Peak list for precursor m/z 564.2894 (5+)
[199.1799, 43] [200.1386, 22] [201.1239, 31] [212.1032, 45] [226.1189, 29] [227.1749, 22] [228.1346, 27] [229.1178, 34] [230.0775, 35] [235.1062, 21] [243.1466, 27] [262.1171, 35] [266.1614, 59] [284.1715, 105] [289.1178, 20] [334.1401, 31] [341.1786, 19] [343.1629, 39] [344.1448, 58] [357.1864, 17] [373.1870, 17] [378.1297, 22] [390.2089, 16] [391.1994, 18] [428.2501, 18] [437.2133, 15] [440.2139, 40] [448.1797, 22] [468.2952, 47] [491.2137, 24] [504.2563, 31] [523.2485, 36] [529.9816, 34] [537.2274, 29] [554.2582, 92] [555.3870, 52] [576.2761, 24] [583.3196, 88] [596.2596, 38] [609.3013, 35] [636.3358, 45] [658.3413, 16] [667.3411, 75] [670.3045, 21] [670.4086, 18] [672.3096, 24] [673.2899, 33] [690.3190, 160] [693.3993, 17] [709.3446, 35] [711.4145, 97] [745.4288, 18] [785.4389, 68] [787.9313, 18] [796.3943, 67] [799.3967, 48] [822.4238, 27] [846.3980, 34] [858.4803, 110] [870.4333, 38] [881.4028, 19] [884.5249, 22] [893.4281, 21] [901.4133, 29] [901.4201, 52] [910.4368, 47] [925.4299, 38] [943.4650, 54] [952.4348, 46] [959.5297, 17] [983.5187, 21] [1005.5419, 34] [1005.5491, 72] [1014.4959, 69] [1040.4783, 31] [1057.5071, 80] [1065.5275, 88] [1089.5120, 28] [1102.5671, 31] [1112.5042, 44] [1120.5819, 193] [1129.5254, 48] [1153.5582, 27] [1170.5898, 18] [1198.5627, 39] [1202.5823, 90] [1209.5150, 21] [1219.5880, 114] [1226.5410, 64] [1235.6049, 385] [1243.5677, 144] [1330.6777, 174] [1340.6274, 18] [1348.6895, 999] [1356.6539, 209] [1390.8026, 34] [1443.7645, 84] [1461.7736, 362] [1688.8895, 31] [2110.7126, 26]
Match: DAFNKNPNLDNLLLDDFFKDAIHK [99%]
Mods: none | Formula: C128H193N33O39 | Calculated monoisotopic mass: 2816.4133 Da | Precursor error: -1.0 ppm | Intensity explained: 74% | Cleavages seen: 18 of 23 | Precursor neutral mass: 2816.411 Da
Peak assignments: int. LL-CO at 199.1799; int. NL-CO at 200.1386; int. LD-CO at 201.1239; int. NP at 212.1032; int. LL at 227.1749; int. NL at 228.1346; int. LD at 229.1178; int. DN at 230.0775; int. NK at 243.1466; int. FN at 262.1171; y2-H2O at 266.1614; y2 at 284.1715; b3 at 334.1401; int. NLD at 343.1629; int. LDD at 344.1448; int. NKN at 357.1864; int. DDF at 378.1297; int. FKD at 391.1994; int. KDAI at 428.2501; int. DAIH at 437.2133; int. PNLD at 440.2139; b4 at 448.1797; y4 at 468.2952; int. LDDF at 491.2137; int. FNKN at 504.2563; int. PNLDN at 554.2582; b5 at 576.2761; y5 at 583.3196; y10-H2O^2+ at 609.3013; int. PNLDNL at 667.3411; b6-H2O at 672.3096; b6-NH3 at 673.2899; b6 at 690.3190; y6-H2O at 693.3993; y6 at 711.4145; y13^2+ at 787.9313; y7 at 858.4803; b8 at 901.4133; y8 at 1005.5491; b9 at 1014.4959; y9-H2O at 1102.5671; b10-NH3 at 1112.5042; y9 at 1120.5819; b10 at 1129.5254; b21-NH3^2+ at 1202.5823; b11-NH3 at 1226.5410; y10 at 1235.6049; b11 at 1243.5677; y11-H2O at 1330.6777; y11 at 1348.6895; b12 at 1356.6539; y12-H2O at 1443.7645; y12 at 1461.7736; y14 at 1688.8895

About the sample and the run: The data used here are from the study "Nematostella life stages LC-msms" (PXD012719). Biological source: Nematostella vectensis. The enzyme used for digestion was trypsin. Mass spectrometer: Q Exactive. These are deconvoluted peaks, so an ion of higher charge, the precursor included, can appear at its 1+ m/z.